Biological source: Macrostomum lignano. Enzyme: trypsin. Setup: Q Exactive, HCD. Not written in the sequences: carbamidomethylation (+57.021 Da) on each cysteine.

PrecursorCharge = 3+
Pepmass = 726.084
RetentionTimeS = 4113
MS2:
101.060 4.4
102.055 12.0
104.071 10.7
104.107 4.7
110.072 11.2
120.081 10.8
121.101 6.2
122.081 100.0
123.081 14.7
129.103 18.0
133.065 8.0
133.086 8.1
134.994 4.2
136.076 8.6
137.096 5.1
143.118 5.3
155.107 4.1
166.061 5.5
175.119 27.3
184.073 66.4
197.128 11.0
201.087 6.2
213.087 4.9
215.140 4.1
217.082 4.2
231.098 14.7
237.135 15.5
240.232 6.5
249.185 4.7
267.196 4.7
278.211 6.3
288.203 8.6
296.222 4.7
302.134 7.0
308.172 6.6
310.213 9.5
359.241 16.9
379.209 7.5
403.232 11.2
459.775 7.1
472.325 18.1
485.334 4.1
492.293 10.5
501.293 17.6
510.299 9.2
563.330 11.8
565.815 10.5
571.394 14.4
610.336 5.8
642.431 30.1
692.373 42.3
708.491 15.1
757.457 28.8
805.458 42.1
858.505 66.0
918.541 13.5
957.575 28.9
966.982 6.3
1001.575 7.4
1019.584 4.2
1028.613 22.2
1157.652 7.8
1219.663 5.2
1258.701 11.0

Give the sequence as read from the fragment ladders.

The precursor's neutral mass is 2175.230 Da, given m/z 726.084 and charge 3+.

y ladder, starting at 19.018 for water plus a proton, read from the C-terminus:
y1 175.119: +156.101 = R
y2 288.203: +113.084 = L/I
y3 359.241: +71.038 = A
y4 472.325: +113.084 = L/I
y5 571.394: +99.069 = V
y6 642.431: +71.037 = A
y7 757.457: +115.026 = D
y8 858.505: +101.048 = T
y9 957.575: +99.070 = V
y10 1028.613: +71.038 = A
y11 1157.652: +129.039 = E
y12 1258.701: +101.049 = T
Subtract the last y ion from the whole peptide (MH+): 917.54 = unidentified residues

The b ladder begins at 1.007 (a proton) and is read from the N-terminus:
b2 237.135: +236.128 = perhaps H + V (order unknown)
b3 308.172: +71.037 = A
b4 379.209: +71.037 = A
b5 492.293: +113.084 = L/I
b6 563.330: +71.037 = A
b7 692.373: +129.043 = E
b8 805.458: +113.085 = L/I
b9 918.541: +113.083 = L/I
b10 1019.584: +101.043 = T
b12 1219.663: +200.079 = perhaps A + E (order unknown)

So far the sequence reads <236.128>AALAELLTEAVTDAVLALR, with masses in place of the unread parts. Read L as L or I.

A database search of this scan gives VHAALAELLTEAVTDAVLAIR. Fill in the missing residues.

- VH: calculated 236.127, observed 236.128
The whole peptide comes to 2175.226 Da, against 2175.230 measured.

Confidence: 99%
Matched peaks: {"102.055": "E immonium", "110.072": "H immonium", "175.119": "y1", "197.128": "LT-18 internal", "201.087": "AE internal", "213.087": "TE-18 internal", "215.140": "LT internal", "217.082": "TD internal", "231.098": "TE internal", "237.135": "b2", "288.203": "y2", "302.134": "TEA internal", "308.172": "b3", "359.241": "y3", "379.209": "b4", "403.232": "b8^2", "459.775": "b9^2", "472.325": "y4", "492.293": "b5", "501.293": "b10-18^2", "510.299": "b10^2", "563.330": "b6", "565.815": "b11-18^2", "571.394": "y5", "610.336": "b12^2", "642.431": "y6", "692.373": "b7", "757.457": "y7", "805.458": "b8", "858.505": "y8", "918.541": "b9", "957.575": "y9", "1001.575": "b20^2", "1019.584": "b10", "1028.613": "y10", "1157.652": "y11", "1219.663": "b12", "1258.701": "y12"}